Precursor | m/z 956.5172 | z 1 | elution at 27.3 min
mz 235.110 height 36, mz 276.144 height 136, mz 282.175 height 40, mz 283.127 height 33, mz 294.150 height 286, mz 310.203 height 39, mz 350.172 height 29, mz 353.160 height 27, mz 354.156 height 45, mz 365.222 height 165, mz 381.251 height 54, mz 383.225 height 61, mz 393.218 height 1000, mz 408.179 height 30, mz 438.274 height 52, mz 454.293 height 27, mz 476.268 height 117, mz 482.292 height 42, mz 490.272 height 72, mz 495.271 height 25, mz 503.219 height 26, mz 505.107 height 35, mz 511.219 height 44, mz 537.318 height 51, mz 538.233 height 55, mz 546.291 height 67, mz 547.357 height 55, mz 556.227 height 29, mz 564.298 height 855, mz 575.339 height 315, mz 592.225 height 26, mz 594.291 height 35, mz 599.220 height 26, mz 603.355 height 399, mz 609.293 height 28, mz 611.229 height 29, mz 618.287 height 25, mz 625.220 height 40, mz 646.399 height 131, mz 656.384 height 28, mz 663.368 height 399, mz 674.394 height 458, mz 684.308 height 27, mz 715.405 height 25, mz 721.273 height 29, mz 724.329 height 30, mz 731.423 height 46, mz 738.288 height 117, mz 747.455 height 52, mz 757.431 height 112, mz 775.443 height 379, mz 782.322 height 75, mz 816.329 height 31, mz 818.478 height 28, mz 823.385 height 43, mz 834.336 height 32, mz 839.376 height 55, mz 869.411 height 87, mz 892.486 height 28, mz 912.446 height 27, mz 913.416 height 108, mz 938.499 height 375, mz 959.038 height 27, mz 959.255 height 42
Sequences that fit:
- HGVVPLATY: 99%
Precursor error: -2.9 ppm | Matched intensity: 69% | Protein match: Large ribosomal subunit protein eL21 (RPL21, P46778) | Location: 22-30 | Observed mass: 955.510 Da
Peak identities:
ion	m/z
PLA internal	282.18
y2	283.13
b3	294.15
y3	354.16
a4	365.22
VPLA internal	381.25
PLAT internal	383.23
b4	393.22
b5	490.27
y5-18	546.29
y5	564.30
b6	603.36
a7	646.40
b7-18	656.38
y6	663.37
b7	674.39
a8	747.46
b8-18	757.43
b8	775.44
p-18	938.50

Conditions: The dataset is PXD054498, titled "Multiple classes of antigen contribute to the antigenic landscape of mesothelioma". Sample origin: Homo sapiens. Experimental condition: material: pleural effusion cells; clinical group: epithelioid malignant pleural mesothelioma; extract: HLA class I peptides (W6/32 immunoprecipitation). Measurement was carried out with no protease digestion. Instrument used: Bruker Daltonics timsTOF series.